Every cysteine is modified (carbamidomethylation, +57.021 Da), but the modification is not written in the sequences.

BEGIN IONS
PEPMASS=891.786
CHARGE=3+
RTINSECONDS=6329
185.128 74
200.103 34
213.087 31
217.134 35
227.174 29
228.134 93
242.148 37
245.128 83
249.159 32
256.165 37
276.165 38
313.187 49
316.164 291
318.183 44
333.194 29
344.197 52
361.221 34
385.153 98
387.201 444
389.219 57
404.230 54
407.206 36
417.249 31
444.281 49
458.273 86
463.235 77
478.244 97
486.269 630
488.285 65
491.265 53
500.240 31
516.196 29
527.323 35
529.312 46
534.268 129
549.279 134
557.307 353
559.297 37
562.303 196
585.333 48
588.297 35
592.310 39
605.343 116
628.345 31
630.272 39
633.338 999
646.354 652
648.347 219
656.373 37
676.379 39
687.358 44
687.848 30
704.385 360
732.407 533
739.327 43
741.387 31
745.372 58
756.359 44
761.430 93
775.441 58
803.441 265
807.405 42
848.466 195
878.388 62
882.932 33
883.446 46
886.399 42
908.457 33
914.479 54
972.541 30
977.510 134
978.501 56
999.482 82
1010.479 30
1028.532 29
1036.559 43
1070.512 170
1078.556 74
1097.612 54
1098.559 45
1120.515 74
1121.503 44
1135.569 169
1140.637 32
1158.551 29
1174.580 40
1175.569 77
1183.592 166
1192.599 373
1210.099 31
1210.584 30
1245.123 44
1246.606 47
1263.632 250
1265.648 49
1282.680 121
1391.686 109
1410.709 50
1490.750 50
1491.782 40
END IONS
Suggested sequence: AIAGNDDVKDAIVQAGGTESIVAAMTR
Estimated probability: 99%
Chemical formula: C111H189N33O41S
Calculated monoisotopic mass: 2672.3439 Da
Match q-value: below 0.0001
Order taken from the database: A1-I2, N5-V8, K9-D10, T26-R27
Marked peaks: b2 = 185.128, int. IAG = 242.148, b3 = 256.165, y2 = 276.165, b4 = 313.187, y6-NH3^2 = 316.164, y3 = 407.206, y4 = 478.244, b10^2 = 500.240, y5 = 549.279, y11-H2O^2 = 559.297, y12-NH3^2 = 588.297, b12^2 = 592.310, y6 = 648.347, y14-NH3^2 = 687.848, b8-NH3 = 739.327, b15^2 = 741.387, b8 = 756.359, y7 = 761.430, y8 = 848.466, y9 = 977.510, b10 = 999.482, b11 = 1070.512, y10 = 1078.556, b23^2 = 1098.559, y11 = 1135.569, y12-H2O = 1174.580, y12-NH3 = 1175.569, b12 = 1183.592, y12 = 1192.599, y25^2 = 1245.123, y13-NH3 = 1246.606, y13 = 1263.632, b13-NH3 = 1265.648, b13 = 1282.680, y14 = 1391.686, b14 = 1410.709, y15 = 1490.750

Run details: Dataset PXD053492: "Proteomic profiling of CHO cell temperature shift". The sample was obtained from Cricetulus griseus. The study asks how lowering culture temperature changes the proteome of a monoclonal antibody-producing CHO-K1 cell line. Shake-flask cultures were grown at 37 °C, and after 48 h some flasks were shifted to 31 °C while the others stayed at 37 °C. Cells were sampled for label-free LC-MS/MS proteomics. Cells were lysed in RIPA buffer with sonication, then digested with trypsin by semi-automated SP3. Peptides were separated by nano C18 reversed-phase LC with a 150 min gradient and analysed by Orbitrap DDA (top 20 HCD) in positive mode. Experimental condition: strain: CHO-K1 (monoclonal antibody producing); material: cells; medium: SFM-II; treatment: 37 °C (no shift). Digestion: trypsin. The instrument in this experiment was Orbitrap Eclipse; ions were fragmented by HCD.